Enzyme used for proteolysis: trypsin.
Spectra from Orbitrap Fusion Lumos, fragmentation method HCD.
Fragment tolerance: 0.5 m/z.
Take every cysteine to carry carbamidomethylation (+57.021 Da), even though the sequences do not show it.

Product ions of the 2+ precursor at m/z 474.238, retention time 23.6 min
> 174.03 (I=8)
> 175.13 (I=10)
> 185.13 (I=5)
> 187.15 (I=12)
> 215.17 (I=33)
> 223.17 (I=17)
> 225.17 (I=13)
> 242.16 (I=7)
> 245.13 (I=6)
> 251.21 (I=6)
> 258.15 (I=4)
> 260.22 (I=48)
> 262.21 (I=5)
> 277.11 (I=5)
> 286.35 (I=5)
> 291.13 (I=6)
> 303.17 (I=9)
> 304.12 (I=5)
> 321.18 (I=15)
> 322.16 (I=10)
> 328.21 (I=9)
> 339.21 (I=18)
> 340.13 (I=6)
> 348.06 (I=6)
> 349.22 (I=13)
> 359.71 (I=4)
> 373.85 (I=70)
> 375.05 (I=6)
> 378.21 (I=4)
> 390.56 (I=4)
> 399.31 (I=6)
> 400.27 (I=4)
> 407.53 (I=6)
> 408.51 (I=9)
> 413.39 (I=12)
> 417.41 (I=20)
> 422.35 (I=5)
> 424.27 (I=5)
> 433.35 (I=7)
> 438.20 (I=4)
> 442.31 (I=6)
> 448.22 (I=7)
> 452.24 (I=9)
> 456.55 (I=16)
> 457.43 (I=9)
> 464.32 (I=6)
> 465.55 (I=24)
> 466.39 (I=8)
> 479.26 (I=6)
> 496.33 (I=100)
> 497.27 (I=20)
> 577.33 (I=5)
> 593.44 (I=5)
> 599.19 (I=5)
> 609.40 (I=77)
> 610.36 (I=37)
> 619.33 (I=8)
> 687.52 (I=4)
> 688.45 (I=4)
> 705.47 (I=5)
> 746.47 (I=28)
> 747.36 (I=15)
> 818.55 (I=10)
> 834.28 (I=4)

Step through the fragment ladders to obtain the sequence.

Precursor (2+) at m/z 474.238: neutral mass 946.461 Da.

In the y series, reading runs from the C-terminus and begins at water plus a proton (19.018):
y1 175.13: +156.11 = R
y2 262.21: +87.08 = S
y3 349.22: +87.01 = S
y4 496.33: +147.11 = F
y5 609.40: +113.07 = L/I
y6 746.47: +137.07 = H
Last y -> MH+ (whole peptide): 201.00 = a gap that may be N + S (this step gives no order)

b series (read from the N-terminus; start 1.007, a proton):
b 339.21: +338.20 = a gap that this step does not resolve
b 452.24: +113.03 = L/I

Reading, N- to C-terminus: [gap 201.00]HLFSSR (unresolved stretches are given as masses). Mass does not tell L from I, so L stands for either.

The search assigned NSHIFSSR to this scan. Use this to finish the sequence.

The gap of 201.00 is NS, calculated 201.075.
Its calculated mass is 946.462 Da, and the precursor gives 946.461.

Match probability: 99%
Fragment annotation: 175.13 y1, 262.21 y2, 349.22 y3, 496.33 y4, 609.40 y5, 746.47 y6, 373.85 y6 2+, 417.41 y7 2+, 339.21 b3, 452.24 b4, 479.26 y4-NH3, 185.13 b2-NH3, 321.18 b3-H2O, 174.03 a2, 424.27 a4, 465.55 precursor-H2O 2+, 497.27 y4 M+1, 610.36 y5 M+1, 747.36 y6 M+1